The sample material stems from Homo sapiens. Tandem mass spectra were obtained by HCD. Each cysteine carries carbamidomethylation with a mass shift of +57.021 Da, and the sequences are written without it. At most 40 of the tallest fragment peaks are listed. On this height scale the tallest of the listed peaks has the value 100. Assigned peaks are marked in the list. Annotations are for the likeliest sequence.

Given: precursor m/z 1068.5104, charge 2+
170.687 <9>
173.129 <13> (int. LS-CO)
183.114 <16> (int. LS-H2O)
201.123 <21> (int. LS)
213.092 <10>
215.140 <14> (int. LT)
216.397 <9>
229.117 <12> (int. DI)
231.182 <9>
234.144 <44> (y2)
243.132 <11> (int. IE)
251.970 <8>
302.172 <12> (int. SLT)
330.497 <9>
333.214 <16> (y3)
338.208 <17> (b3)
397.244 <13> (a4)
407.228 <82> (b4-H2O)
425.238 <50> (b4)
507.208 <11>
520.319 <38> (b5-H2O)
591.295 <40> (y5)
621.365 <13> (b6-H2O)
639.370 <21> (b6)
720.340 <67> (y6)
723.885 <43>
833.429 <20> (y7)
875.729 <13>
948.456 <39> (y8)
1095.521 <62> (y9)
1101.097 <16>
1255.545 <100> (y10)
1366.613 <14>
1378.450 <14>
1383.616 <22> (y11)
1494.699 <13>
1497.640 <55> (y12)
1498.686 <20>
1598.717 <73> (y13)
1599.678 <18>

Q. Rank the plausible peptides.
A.
1) [Gln->pyro-Glu]-QLLSLTNQCFDIEEEVSK, confident